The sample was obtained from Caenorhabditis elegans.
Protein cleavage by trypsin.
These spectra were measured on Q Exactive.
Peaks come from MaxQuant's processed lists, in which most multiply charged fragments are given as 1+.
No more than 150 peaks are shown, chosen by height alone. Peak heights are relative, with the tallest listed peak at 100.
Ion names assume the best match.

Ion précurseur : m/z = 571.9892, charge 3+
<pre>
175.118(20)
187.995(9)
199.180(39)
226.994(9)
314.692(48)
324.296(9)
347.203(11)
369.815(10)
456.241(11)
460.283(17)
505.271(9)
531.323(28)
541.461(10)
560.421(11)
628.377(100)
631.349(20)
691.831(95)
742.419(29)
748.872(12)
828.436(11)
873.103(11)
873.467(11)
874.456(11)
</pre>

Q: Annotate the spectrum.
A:
- 175.118: y1 +R
- 347.203: y3 +AT
- 460.283: y4 +I
- 531.323: y5 +A
- 628.377: y6 +P
- 314.692: y6++
- 742.419: y7 +N
- 631.349: b6
- 873.467: b8 +IE
- 456.241: int(IEVN)

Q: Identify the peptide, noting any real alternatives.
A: IPPPPEIEVNPAIATR (prob. 0.99)

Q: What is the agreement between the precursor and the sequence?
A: The theoretical m/z is 571.9893, which gives an error of -0.2 ppm.